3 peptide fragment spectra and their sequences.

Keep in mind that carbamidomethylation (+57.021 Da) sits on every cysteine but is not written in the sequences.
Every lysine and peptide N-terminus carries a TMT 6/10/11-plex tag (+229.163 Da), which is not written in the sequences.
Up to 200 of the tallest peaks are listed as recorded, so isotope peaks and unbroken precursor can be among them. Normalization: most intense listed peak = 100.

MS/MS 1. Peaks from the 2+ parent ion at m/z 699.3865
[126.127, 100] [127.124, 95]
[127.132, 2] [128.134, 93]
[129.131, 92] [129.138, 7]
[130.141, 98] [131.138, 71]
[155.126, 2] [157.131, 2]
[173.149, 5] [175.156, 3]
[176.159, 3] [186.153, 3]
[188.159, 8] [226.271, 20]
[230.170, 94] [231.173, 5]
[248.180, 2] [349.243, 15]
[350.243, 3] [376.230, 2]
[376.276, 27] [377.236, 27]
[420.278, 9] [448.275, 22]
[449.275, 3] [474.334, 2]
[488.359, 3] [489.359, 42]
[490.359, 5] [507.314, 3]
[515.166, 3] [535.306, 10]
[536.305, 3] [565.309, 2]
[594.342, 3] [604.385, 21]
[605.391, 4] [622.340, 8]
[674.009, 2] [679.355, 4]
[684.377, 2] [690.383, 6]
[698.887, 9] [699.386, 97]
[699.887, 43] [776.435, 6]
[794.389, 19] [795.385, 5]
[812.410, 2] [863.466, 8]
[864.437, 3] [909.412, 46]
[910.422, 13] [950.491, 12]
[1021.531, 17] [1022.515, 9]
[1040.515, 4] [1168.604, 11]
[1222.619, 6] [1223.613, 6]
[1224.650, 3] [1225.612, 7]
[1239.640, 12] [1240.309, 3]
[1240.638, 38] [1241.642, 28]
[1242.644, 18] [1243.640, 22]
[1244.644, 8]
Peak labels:
- reporter ion, 126.127
- reporter ion, 130.141
- parent^2, 699.386
- reporter ion, 127.124
- cleaved tag, 230.170
- reporter ion, 128.134
- reporter ion, 129.131
- reporter ion, 131.138
- b7, 909.412
- parent^2+i, 699.887
- y2, 489.359
- y1, 376.276
- b1, 377.236
- b2, 448.275
- y3, 604.385
- b6, 794.389
- y8, 1021.531
- a1, 349.243
- b7+i, 910.422
- y7, 950.491
- b3, 535.306
- b8, 1022.515
- a2, 420.278
- b4, 622.340
- y6, 863.466
- reporter ion, 129.138
- parent-H2O^2, 690.383
- y5, 776.435
- b6+i, 795.385
- y2+i, 490.359
- cleaved tag+i, 231.173
- b5, 679.355
- y3+i, 605.391
- b2+i, 449.275
- a4, 594.342
- b3+i, 536.305
- a3, 507.314
- a1+i, 350.243
- reporter ion, 127.132
Candidate sequences:
1) FASSGDDIK [near certain, 99%]
Mods: only the fixed ones | Intensity explained: 82% | Source protein: Protein NEDD1 (NEDD1, Q8NHV4) | Residues: 7-15 | Protein's organism: Homo sapiens | Precursor neutral mass: 1396.758 Da | Residues whose order the peaks leave open: none

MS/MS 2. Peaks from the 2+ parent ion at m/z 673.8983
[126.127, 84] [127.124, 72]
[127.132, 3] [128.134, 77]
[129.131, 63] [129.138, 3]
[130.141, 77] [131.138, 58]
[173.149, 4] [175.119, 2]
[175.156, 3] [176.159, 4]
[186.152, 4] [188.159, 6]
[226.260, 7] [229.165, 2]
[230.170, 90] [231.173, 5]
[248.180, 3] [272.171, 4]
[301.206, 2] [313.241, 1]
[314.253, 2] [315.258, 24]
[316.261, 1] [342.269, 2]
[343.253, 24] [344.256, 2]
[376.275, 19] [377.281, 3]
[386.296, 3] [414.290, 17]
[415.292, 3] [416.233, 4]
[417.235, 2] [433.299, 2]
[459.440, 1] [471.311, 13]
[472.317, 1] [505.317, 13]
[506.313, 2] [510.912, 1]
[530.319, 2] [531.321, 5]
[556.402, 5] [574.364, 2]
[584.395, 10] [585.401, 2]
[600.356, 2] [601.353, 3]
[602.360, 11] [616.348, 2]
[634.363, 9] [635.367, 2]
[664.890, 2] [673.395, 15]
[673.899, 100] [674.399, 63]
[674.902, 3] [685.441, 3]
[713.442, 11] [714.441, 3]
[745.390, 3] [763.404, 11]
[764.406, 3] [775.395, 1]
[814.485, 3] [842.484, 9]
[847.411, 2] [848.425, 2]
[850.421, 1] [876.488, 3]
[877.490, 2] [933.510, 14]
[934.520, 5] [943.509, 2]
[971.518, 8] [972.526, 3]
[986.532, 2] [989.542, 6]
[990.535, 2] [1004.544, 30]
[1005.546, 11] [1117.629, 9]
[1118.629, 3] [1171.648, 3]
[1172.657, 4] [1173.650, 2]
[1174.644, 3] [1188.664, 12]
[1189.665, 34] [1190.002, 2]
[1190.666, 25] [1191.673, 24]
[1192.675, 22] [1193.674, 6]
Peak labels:
- parent^2, 673.899
- cleaved tag, 230.170
- reporter ion, 126.127
- reporter ion, 128.134
- reporter ion, 130.141
- reporter ion, 127.124
- parent^2+i, 674.399
- reporter ion, 129.131
- reporter ion, 131.138
- y7, 1004.544
- a1, 315.258
- b1, 343.253
- y1, 376.275
- b2, 414.290
- y6, 933.510
- y2, 505.317
- b3, 471.311
- y4, 763.404
- y7+i, 1005.546
- b5, 713.442
- b4, 584.395
- y3, 634.363
- b6, 842.484
- b7, 971.518
- cleaved tag+i, 231.173
- y6+i, 934.520
- a4, 556.402
- reporter ion, 129.138
- reporter ion, 127.132
- parent^2+2i, 674.902
- a2, 386.296
- b7+i, 972.526
- b5+i, 714.441
- a6, 814.485
- y5, 876.488
- b2+i, 415.292
- a5, 685.441
- y4+i, 764.406
- y4-H2O, 745.390
- y1+i, 377.281
- b1+i, 344.256
- y3-H2O, 616.348
- b4+i, 585.401
- y3+i, 635.367
- parent-H2O^2, 664.890
- y7-H2O, 986.532
- y5+i, 877.490
- b3+i, 472.317
- a1+i, 316.261
Candidate sequences:
1) IAGLEEEK [near certain, 99%]
Mods: only the fixed ones | Intensity explained: 79% | Source protein: Golgin subfamily B member 1 (GOLGB1, Q14789) | Residues: 1849-1856 | Protein's organism: Homo sapiens | Precursor neutral mass: 1345.782 Da | Residues whose order the peaks leave open: none

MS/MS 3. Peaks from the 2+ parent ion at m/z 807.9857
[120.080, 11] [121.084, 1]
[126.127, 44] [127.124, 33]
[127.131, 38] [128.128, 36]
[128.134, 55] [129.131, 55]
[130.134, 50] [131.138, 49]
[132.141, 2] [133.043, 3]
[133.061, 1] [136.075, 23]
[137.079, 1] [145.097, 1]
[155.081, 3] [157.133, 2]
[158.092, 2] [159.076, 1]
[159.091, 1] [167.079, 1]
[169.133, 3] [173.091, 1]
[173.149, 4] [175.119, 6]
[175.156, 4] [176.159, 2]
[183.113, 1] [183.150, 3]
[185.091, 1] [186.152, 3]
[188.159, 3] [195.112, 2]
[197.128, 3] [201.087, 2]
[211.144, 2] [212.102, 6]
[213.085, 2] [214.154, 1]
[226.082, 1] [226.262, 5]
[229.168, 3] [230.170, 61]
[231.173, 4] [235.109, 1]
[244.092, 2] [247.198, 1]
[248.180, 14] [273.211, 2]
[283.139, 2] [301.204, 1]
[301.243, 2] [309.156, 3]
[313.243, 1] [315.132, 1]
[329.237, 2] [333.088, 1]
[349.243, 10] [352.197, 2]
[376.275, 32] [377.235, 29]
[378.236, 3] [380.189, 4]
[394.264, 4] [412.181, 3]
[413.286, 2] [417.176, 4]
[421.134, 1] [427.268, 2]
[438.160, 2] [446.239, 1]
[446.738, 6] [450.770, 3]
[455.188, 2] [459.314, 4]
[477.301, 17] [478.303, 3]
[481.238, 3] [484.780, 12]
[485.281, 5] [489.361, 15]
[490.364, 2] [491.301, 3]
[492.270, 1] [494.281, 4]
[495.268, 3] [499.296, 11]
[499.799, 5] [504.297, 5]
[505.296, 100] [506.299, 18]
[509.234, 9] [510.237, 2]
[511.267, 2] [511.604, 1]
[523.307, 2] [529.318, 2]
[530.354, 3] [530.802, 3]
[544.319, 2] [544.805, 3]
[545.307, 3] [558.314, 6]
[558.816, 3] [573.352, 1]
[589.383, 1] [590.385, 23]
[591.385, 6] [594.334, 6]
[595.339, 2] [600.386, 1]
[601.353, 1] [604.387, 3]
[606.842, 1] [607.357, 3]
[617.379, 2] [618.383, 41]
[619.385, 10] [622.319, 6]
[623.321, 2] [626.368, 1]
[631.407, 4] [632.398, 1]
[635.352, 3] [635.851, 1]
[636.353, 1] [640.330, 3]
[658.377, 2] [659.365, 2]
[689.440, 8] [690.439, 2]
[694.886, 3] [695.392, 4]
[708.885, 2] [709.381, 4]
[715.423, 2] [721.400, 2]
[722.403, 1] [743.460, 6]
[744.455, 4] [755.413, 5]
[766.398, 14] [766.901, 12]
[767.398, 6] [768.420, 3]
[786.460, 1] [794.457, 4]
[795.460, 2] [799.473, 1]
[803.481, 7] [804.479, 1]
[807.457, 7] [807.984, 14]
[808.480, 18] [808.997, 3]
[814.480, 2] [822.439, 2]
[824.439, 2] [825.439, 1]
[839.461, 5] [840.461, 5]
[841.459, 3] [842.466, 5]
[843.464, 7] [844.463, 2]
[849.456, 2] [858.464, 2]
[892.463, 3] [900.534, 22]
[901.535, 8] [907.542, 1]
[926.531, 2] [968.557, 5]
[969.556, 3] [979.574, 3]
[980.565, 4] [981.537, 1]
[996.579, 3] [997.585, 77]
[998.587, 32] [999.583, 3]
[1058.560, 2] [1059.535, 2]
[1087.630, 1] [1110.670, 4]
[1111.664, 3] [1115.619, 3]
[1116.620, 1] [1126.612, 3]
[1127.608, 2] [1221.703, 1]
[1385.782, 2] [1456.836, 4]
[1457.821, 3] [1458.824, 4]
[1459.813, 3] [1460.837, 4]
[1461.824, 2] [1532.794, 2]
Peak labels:
- b2, 505.296
- y7, 997.585
- cleaved tag, 230.170
- reporter ion, 129.131
- reporter ion, 128.134
- reporter ion, 130.134
- reporter ion, 131.138
- reporter ion, 126.127
- b3, 618.383
- reporter ion, 127.131
- reporter ion, 128.128
- reporter ion, 127.124
- y7+i, 998.587
- y1, 376.275
- b1, 377.235
- a3, 590.385
- y6, 900.534
- b2+i, 506.299
- parent^2+i, 808.480
- a2, 477.301
- y2, 489.361
- parent^2, 807.984
- y7^2, 499.296
- imm(F), 120.080
- b3+i, 619.385
- a1, 349.243
- internal PPNAE, 509.234
- y6+i, 901.535
- y4, 689.440
- y5, 803.481
- internal PN, 212.102
- a3+i, 591.385
- internal PPNAEL, 622.319
- y7^2+i, 499.799
- y7-NH3, 980.565
- internal PPNA, 380.189
- y8, 1110.670
- cleaved tag+i, 231.173
- internal IP-CO, 183.150
- internal PPN, 309.156
- b1+i, 378.236
- y6^2, 450.770
- y7-H2O, 979.574
- y7+2i, 999.583
- internal PNAE, 412.181
- a2+i, 478.303
- y8+i, 1111.664
- b8, 1126.612
- internal PPNAE+i, 510.237
- y4+i, 690.439
- internal IP, 211.144
- b4, 715.423
- internal AE, 201.087
- y2+i, 490.364
- b8+i, 1127.608
- internal PNA, 283.139
- internal PPNAEL+i, 623.321
- b6, 926.531
- reporter ion+i, 132.141
- internal PP, 195.112
- imm(F)+i, 121.084
- y5+i, 804.479
- internal AE-CO, 173.091
- parent-NH3^2, 799.473
- internal NAE, 315.132
- y3-H2O, 600.386
- b3-NH3, 601.353
- y5-NH3, 786.460
Candidate sequences:
1) FQIPPNAELK [near certain, 99%]
Mods: only the fixed ones | Intensity explained: 71% | Source protein: Peptidyl-prolyl cis-trans isomerase FKBP4 (FKBP4, Q02790) | Residues: 235-244 | Protein's organism: Homo sapiens | Precursor neutral mass: 1613.957 Da | Residues whose order the peaks leave open: A7-E8

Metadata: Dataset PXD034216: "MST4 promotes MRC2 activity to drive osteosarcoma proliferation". Species: Homo sapiens. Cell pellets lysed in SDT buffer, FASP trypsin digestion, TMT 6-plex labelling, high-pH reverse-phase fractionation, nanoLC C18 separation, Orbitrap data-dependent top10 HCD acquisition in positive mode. The sample: strain: SaOS-2; material: osteosarcoma cells; tmt mix: MST4 overexpression and empty vector control, three replicates each. Digestion was done with trypsin. For these measurements the instrument was Orbitrap Fusion and fragmentation was done by HCD.